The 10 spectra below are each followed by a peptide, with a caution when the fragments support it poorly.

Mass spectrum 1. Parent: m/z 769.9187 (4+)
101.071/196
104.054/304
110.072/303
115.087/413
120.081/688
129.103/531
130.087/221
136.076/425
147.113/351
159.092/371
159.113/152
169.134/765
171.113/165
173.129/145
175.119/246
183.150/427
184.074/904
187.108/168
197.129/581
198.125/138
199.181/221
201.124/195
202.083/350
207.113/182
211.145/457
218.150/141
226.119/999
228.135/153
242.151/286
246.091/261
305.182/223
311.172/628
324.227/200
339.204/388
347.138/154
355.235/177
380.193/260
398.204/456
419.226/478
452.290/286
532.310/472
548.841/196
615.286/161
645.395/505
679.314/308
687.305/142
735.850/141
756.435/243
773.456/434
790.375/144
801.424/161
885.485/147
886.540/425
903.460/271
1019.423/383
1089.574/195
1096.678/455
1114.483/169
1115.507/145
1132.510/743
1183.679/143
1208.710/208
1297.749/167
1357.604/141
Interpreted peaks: 147.113 y1 +K, 218.150 y2 +A, 305.182 y3 +S, 419.226 y4 +N, 532.310 y5 +I, 645.395 y6 +L, 773.456 y7 +Q, 886.540 y8 +L, 1096.678 y10 +PL, 548.841 y10++, 1297.749 y12 +NS, 246.091 b2 +MN, 347.138 b3 +T, 1019.423 b9, 1132.510 b10 +L, 615.286 b11++ +P, 679.314 b12++ +Q, 735.850 b13++ +I, 129.103 y1-H2O, 130.087 y1-NH3, 201.124 y2-NH3, 311.172 internal PVN, 324.227 internal IIP, 339.204 internal LPQ, 355.235 internal QII, 398.204 internal PVNS, 452.290 internal LPQI, 101.071 Q immonium, 104.054 M immonium, 110.072 H immonium, 136.076 Y immonium
ID: MNTVYSHADLPQIIPVNSPLLQLINSAK (almost certain, 99%)
Molecular formula: C138H226N36O41S; Error: +1.0 ppm; Bonds covered: 17 of 27; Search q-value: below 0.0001; Residues the ladder does not order: M1-N2, V4-D9, I14-V16, N17-S18, P19-L20

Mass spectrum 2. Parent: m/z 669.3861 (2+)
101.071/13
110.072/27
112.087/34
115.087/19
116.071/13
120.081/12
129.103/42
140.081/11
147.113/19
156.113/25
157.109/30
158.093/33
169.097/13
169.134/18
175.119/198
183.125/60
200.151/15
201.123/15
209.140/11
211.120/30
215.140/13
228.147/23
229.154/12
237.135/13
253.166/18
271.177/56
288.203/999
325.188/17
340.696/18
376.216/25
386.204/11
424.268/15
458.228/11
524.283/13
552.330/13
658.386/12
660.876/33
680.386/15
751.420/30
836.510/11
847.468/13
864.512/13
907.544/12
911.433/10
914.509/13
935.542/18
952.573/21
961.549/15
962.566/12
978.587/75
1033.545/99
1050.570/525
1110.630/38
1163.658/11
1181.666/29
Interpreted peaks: 175.119 y1 +R, 288.203 y2 +I, 658.386 y6, 914.509 y8 +QQ, 1110.630 y10 +PV, 1181.666 y11 +A, 228.147 b2 +RA, 424.268 b4 +PV, 552.330 b5 +Q, 680.386 b6 +Q, 340.696 b6++, 751.420 b7 +A, 376.216 b7++, 864.512 b8 +I, 935.542 b9 +A, 1050.570 b10 +D, 1163.658 b11 +I, 157.109 y1-H2O, 158.093 y1-NH3, 271.177 y2-NH3, 386.204 y3-NH3, 211.120 b2-NH3, 1033.545 b10-NH3, 200.151 a2, 836.510 a8, 907.544 a9, 660.876 p-NH3++, 169.097 internal AP, 325.188 internal PVQ, 524.283 internal PVQQA, 101.071 Q immonium, 112.087 R-NH3 immonium
ID: RAPVQQAIADIR (almost certain, 99%)
Molecular formula: C57H100N20O17; Error: +0.1 ppm; Bonds covered: 10 of 11; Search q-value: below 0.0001; Residues the ladder does not order: P3-V4

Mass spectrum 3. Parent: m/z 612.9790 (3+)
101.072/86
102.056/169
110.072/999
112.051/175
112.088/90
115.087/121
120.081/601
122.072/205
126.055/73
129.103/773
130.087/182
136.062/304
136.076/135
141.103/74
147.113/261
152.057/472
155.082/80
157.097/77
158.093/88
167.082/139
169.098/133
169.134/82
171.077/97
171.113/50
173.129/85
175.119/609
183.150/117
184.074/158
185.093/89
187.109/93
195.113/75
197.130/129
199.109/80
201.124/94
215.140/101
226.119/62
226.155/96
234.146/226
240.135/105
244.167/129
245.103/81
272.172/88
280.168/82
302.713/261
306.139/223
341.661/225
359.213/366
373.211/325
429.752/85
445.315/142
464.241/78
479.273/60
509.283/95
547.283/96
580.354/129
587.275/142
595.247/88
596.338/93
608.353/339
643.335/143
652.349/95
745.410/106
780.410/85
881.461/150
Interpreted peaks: 147.113 y1 +K, 234.146 y2 +S, 780.410 y8, 881.461 y9 +T, 129.103 y1-H2O, 130.087 y1-NH3, 201.124 y4-NH3++, 509.283 b5-H3PO4, 608.353 b6-H3PO4, 745.410 b7-H3PO4, 373.211 b7-H3PO4++, 429.752 b8-H3PO4++, 110.072 H immonium, 112.088 R-NH3 immonium
ID: S(ph)RVPSVHLTSTSSALSK (about even, 55%) or SRVPS(ph)VHLTSTSSALSK (less likely, 35%)
Positional isomers that this scan does not fully resolve.

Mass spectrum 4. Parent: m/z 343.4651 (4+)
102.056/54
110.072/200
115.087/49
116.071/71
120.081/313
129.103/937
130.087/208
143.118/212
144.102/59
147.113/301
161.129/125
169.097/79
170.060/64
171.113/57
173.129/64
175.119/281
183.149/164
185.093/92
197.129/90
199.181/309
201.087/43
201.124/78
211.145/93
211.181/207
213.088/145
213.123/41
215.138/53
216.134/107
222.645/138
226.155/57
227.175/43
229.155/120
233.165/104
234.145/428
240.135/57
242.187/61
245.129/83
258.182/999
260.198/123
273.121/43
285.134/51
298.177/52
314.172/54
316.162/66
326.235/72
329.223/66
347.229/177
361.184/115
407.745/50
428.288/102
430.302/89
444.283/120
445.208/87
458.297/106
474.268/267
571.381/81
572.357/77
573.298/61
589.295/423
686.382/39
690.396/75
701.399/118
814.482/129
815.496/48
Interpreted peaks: 147.113 y1 +K, 234.145 y2 +S, 347.229 y3 +L, 444.283 y4 +P, 222.645 y4++, 242.187 b2 +LK, 229.155 b6+++, 814.482 b7 +E, 407.745 b7++, 129.103 y1-H2O, 130.087 y1-NH3, 216.134 y2-H2O, 298.177 internal PLS, 314.172 internal AEI, 445.208 internal PFAE, 102.056 E immonium, 120.081 F immonium
ID: LKKPFAEIPLSK (almost certain, 99%)
Molecular formula: C66H111N15O16; Error: -1.5 ppm; Bonds covered: 7 of 11; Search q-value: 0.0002; Residues the ladder does not order: L1-K2, K3-A6

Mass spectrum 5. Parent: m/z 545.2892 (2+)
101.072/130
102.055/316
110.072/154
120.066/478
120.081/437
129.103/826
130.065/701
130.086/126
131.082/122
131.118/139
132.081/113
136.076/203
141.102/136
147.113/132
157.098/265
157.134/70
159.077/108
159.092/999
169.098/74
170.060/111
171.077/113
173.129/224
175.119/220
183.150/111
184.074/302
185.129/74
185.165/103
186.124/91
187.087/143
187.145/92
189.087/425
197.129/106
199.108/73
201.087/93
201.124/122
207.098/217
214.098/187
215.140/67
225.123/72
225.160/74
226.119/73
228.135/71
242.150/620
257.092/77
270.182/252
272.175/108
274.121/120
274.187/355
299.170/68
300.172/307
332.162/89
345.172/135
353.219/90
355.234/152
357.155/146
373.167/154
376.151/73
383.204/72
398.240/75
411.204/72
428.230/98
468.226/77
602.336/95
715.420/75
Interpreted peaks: 120.066 y1 +T, 207.098 y2 +S, 157.098 b2 +GV, 270.182 b3 +L, 398.240 b4 +Q, 102.055 y1-H2O, 189.087 y2-H2O, 129.103 a2, 355.234 internal LQL, 428.230 internal QLW, 101.072 Q immonium, 159.092 W immonium
ID: GVLQLWWST (almost certain, 98%)
Molecular formula: C53H76N12O13; Error: -1.5 ppm; Bonds covered: 5 of 8; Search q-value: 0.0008; Residues the ladder does not order: G1-V2, L5-W7

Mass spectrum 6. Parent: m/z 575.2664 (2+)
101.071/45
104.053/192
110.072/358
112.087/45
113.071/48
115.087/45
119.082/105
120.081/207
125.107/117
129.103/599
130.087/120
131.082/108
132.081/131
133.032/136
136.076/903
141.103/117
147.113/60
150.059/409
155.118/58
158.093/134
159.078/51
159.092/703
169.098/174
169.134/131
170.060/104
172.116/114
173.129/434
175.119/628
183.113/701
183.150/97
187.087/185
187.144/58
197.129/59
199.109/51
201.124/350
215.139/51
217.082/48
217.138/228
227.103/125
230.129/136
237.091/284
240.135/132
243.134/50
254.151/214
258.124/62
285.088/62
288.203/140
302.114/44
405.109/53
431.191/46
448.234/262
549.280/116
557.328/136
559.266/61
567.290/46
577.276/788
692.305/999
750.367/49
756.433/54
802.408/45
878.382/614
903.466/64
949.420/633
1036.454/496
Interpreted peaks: 175.119 y1 +R, 288.203 y2 +I, 448.234 y3 +C(cam), 577.276 y4 +E, 692.305 y5 +D, 878.382 y6 +W, 949.420 y7 +A, 1036.454 y8 +S, 201.124 b2 +LS, 158.093 y1-NH3, 559.266 y4-H2O, 183.113 b2-H2O, 254.151 b3-H2O, 173.129 a2, 131.082 internal SA-CO, 159.078 internal SA, 230.129 internal AW-CO, 258.124 internal AW, 302.114 internal WD, 405.109 internal DEC(cam), 112.087 R-NH3 immonium, 159.092 W immonium
ID: LSAWDEC(cam)IR (highly likely, 90%)
Molecular formula: C49H76N14O16S; Error: -8.9 ppm; Bonds covered: 8 of 8; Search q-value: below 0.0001; Residues the ladder does not order: none

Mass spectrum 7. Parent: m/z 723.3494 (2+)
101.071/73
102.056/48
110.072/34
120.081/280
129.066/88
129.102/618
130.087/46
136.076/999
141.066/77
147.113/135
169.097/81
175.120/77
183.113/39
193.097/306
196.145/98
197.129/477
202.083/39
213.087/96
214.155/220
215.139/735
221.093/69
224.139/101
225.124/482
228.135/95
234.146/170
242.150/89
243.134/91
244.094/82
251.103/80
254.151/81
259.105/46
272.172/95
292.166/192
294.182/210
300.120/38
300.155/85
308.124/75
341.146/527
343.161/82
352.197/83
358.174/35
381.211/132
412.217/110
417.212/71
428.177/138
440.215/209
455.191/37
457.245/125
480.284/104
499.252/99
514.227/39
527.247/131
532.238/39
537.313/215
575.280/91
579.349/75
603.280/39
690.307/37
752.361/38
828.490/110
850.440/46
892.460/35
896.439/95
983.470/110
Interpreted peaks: 294.182 y2 +KF, 457.245 y3 +Y, 896.439 y7, 983.470 y8 +S, 243.134 b2 +EL, 300.155 b3 +G, 440.215 y3-NH3, 225.124 b2-H2O, 532.238 b5-H2O, 102.056 a1, 215.139 a2, 300.120 internal SPD, 308.124 internal GYS, 341.146 internal PDQ, 343.161 internal DQV, 428.177 internal SPDQ, 603.280 internal PDQVY, 101.071 Q immonium, 120.081 F immonium, 136.076 Y immonium
ID: ELGYSPDQVYKF (almost certain, 99%)
Molecular formula: C68H96N14O21; Error: -2.2 ppm; Bonds covered: 6 of 11; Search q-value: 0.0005; Residues the ladder does not order: E1-L2, P6-V9, K11-F12

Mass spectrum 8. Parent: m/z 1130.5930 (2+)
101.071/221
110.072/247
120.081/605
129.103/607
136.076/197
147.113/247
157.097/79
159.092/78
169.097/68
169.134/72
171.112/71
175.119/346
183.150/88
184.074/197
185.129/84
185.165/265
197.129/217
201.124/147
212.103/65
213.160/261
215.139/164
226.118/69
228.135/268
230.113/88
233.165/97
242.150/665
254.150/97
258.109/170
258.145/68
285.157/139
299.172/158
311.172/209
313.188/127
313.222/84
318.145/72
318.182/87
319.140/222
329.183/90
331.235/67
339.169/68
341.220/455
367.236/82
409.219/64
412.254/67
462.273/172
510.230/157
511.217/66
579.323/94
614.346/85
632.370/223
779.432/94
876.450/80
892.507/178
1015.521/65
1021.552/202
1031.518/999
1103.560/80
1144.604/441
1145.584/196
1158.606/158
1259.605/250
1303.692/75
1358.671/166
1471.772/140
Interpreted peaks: 175.119 y1 +R, 409.219 y3 +SF, 579.323 y5 +AV, 1031.518 y9, 1144.604 y10 +L, 1259.605 y11 +D, 1358.671 y12 +V, 1471.772 y13 +I, 258.109 b3 +EAG, 1021.552 y19-NH3++, 339.169 b4-H2O, 510.230 b6-H2O, 511.217 b6-NH3, 230.113 a3, 228.135 internal AGV, 258.145 internal AVS, 318.182 internal GFI, 319.140 internal NGF, 120.081 F immonium
ID: EAGVNGFIIVDLPPEEAVSFR selected as M+1 (highly likely, 90%)
Molecular formula: C103H159N25O32; Bonds covered: 9 of 20; Residues the ladder does not order: E1-G3, V4-I8, P13-E16, A17-V18, S19-F20

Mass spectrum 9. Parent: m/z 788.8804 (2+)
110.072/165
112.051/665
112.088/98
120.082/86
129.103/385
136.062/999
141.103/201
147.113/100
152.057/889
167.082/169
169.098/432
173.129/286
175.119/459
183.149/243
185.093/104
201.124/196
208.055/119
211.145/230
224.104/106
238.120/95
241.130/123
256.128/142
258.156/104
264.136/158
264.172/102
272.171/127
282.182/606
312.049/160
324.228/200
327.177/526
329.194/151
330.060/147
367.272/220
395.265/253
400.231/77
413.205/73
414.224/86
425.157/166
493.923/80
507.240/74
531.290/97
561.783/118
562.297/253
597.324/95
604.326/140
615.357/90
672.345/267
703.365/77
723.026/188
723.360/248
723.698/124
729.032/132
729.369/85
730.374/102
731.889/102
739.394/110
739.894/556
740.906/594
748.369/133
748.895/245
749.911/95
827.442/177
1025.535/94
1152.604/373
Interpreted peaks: 175.119 y1 +R, 562.297 y6, 748.369 y8 +AD, 1152.604 y12, 258.156 b2 +TR, 425.157 b3 +S(ph), 241.130 b2-NH3, 327.177 b3-H3PO4, 739.894 p-H3PO4++, 112.088 R-NH3 immonium
ID: TRS(ph)PPPLADAATGSR (highly likely, 90%)
Molecular formula: C62H106N21O25P; Error: +3.6 ppm; Bonds covered: 5 of 14; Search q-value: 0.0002; Residues the ladder does not order: T1-R2, P4-L7, A8-D9, A10-S14

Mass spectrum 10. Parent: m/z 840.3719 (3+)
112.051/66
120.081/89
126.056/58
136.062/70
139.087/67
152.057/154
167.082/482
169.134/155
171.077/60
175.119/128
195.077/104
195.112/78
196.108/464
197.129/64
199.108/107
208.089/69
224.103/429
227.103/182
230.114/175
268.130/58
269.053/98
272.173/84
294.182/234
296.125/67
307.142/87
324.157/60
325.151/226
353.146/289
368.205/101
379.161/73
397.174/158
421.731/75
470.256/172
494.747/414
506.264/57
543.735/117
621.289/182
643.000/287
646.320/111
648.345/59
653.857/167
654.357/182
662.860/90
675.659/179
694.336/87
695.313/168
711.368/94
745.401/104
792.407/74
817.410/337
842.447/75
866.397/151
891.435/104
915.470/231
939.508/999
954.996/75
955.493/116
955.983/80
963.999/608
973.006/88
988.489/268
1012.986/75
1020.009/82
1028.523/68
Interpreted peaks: 175.119 y1 +R, 648.345 y6, 745.401 y7 +P, 842.447 y8 +P, 421.731 y8++, 939.508 y9 +P, 470.256 y9++, 866.397 y15++, 1012.986 y18++ +PPV, 269.053 b2 +TS(ph), 653.857 y12-H3PO4++, 694.336 y12-NH3++, 711.368 y13-H3PO4++, 817.410 y15-H3PO4++, 915.470 y17-H3PO4++, 963.999 y18-H3PO4++, 1028.523 y19-H3PO4++, 171.077 b2-H3PO4, 268.130 b3-H3PO4, 397.174 b4-H3PO4, 294.182 internal PPV, 324.157 internal PEP, 506.264 internal PPVPD, 621.289 internal PPVPDD, 120.081 F immonium, 654.357 y12-H3PO4++ 13C
ID: TS(ph)PEPPVPDDQRT(ph)PPPPTFAGR (highly likely, 90%) or T(ph)SPEPPVPDDQRT(ph)PPPPTFAGR (less likely, 10%)
Positional isomers that this scan does not fully resolve.
Molecular formula: C104H161N29O40P2; Error: +0.3 ppm; Bonds covered: 8 of 21; Residues the ladder does not order: T1-S2, P3-E4, P5-V7, P8-T13, P17-G21

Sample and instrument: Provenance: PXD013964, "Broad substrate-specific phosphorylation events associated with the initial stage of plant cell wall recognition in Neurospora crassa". organism=Neurospora crassa. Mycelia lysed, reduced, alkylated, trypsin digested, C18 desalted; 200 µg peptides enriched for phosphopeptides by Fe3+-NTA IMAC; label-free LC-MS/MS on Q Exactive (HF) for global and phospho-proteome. Proteins were proteolysed with trypsin.